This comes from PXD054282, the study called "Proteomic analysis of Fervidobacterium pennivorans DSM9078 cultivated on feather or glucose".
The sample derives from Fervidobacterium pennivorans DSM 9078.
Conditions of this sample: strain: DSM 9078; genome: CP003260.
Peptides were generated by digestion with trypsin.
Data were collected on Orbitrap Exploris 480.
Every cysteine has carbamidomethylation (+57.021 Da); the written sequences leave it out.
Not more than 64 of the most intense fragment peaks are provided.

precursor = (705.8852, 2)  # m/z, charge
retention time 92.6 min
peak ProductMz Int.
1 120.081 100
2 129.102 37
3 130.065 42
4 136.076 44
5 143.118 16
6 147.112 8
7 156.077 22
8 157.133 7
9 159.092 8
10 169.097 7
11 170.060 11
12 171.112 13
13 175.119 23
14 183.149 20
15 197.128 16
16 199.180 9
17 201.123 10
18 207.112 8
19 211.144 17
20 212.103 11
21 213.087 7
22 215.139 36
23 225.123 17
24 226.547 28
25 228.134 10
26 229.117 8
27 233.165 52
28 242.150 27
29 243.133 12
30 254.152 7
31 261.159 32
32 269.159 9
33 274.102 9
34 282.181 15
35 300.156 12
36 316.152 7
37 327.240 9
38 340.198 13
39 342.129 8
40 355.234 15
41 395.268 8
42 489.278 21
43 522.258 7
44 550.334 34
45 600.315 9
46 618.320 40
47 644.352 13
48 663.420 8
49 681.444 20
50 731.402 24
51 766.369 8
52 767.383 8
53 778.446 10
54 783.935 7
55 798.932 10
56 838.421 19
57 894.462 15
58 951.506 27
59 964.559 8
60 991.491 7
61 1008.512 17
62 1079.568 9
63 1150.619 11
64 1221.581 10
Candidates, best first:
- LFADSVDIPIALH | 0.99
Chemical formula: C66H103N15O19; Precursor error: +0.3 ppm; Share of listed intensity explained: 30%; Source protein: Fructose-1,6-bisphosphate aldolase, class II (Ferpe_0489, H9UAT4); Position in protein: 74-86; Species: Fervidobacterium pennivorans; Peptide ends: one end was not made by the enzyme
What each peak is: 120.081 imm(F), 156.077 y1+, 233.165 a2+, 261.159 b2+, 269.159 y2+, 274.102 int ADS, 282.181 int PIA, 340.198 y3+, 395.268 int IPIA, 550.334 y5+, 663.420 y6+, 778.446 y7+, 1079.568 y10+, 1150.619 y11+